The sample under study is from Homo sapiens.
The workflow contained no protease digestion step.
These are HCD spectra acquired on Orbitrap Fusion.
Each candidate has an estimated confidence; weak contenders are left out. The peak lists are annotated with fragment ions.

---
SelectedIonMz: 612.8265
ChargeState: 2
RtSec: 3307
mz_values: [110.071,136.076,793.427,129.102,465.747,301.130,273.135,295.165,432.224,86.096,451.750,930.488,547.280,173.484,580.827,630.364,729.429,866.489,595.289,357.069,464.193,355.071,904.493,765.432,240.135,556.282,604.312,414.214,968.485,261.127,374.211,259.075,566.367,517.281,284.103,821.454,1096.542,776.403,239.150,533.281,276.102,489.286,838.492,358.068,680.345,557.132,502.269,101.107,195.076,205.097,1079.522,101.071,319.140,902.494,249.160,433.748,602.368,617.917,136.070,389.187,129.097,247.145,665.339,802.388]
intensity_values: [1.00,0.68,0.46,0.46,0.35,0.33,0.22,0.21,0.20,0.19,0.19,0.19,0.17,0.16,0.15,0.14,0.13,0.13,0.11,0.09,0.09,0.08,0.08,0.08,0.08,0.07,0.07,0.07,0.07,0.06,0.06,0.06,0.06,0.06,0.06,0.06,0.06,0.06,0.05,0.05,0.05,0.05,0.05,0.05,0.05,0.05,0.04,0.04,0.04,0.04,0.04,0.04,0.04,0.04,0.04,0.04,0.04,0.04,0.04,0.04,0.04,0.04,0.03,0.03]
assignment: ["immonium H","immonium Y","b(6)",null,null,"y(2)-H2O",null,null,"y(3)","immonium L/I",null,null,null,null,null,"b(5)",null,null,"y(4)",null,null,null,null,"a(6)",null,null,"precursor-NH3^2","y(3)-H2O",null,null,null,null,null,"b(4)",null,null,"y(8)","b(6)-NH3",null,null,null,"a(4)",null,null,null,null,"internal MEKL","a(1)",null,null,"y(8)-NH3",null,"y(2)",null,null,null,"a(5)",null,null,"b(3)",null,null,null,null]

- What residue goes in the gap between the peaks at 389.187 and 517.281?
  Observed 128.094, residue mass 128.095, matched to lysine (K).

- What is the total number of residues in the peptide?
  Residues: 9.

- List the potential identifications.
  - KMEKLYLHY 99%